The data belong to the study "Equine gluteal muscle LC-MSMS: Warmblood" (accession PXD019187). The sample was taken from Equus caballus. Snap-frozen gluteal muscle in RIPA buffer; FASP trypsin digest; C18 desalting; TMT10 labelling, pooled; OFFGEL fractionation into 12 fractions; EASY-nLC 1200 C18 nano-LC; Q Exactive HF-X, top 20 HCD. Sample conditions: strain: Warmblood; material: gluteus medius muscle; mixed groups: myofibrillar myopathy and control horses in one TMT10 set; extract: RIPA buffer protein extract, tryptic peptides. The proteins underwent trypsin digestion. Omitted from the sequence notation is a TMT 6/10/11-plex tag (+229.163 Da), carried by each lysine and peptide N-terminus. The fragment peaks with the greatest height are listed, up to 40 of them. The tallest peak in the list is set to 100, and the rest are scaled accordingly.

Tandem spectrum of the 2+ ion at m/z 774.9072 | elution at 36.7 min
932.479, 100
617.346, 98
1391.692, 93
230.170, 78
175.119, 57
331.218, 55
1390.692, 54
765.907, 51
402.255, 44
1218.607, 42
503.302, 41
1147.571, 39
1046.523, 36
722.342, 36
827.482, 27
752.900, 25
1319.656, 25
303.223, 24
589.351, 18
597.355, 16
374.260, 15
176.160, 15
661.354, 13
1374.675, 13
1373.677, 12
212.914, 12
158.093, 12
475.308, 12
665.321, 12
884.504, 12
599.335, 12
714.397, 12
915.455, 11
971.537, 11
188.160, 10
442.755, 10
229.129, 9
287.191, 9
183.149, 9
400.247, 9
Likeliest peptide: TATNPIGSASSSAR
Probability correct: 0.99
PTMs: only the fixed ones
Molecular formula: C60[13C]4H110N19[15N]O24
Theoretical neutral mass: 1547.8106 Da
Matched intensity: 73%
From protein: Titin (TTN, A0A5F5PKC5)
Position in protein: 7989-8002
Protein's organism: Equus caballus
Residues the ladder does not order: A9-A13
Ions assigned: 158.093 (y1-NH3) | 175.119 (y1) | 229.129 (y2-NH3) | 230.170 (cleaved tag) | 303.223 (a1) | 331.218 (b1) | 374.260 (a2) | 402.255 (b2) | 475.308 (a3) | 503.302 (b3) | 589.351 (a4) | 599.335 (b4-H2O) | 617.346 (b4) | 665.321 (y7) | 714.397 (b5) | 722.342 (y8) | 765.907 (p-H2O++) | 827.482 (b6) | 884.504 (b7) | 915.455 (y10-NH3) | 932.479 (y10) | 971.537 (b8) | 1046.523 (y11) | 1147.571 (y12) | 1218.607 (y13)